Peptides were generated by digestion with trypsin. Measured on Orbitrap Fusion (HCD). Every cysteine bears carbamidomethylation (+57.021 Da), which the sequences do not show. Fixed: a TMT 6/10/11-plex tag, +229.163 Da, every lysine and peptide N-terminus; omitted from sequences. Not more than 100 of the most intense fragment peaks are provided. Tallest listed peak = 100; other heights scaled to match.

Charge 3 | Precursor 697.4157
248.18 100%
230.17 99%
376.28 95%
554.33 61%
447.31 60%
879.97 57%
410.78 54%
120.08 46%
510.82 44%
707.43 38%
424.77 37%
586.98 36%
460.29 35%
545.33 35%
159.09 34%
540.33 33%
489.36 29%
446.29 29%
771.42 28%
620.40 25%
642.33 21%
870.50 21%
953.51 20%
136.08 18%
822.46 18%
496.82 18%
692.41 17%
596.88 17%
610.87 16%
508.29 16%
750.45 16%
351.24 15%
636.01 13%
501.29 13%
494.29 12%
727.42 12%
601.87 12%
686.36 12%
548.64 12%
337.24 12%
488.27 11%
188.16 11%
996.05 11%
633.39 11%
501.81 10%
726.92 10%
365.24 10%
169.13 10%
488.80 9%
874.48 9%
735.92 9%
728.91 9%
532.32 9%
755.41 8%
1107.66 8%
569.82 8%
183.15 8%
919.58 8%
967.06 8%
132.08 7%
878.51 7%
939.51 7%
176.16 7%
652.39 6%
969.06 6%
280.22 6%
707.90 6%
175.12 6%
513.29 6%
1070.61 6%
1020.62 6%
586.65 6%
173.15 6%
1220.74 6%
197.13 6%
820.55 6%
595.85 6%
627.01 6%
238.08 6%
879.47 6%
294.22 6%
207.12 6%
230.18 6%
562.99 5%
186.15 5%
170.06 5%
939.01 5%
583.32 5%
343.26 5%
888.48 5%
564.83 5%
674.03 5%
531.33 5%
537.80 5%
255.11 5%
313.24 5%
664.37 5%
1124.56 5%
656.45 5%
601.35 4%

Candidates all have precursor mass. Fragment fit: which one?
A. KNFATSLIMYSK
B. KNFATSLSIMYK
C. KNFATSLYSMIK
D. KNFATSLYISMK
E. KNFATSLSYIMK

C, peptide KNFATSLYSMIK.

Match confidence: 99%
Peak annotations:
120.08,immonium F
136.08,immonium Y
230.17,cleaved tag
294.22,b1^2+
351.24,b2^2+
376.28,y1
424.77,b3^2+
460.29,b4^2+
489.36,y2
501.81,b5-18^2+
510.82,b5^2+
545.33,b6-18^2+
554.33,b6^2+
601.87,b7-18^2+
610.87,b7^2+
620.40,y3
692.41,b8^2+
707.43,y4
726.92,b9-18^2+
727.42,b9-18^2+ isotope
735.92,b9^2+
820.55,a3
870.50,y5
919.58,b4
1020.62,b5
1070.61,y7
1107.66,b6
1220.74,b7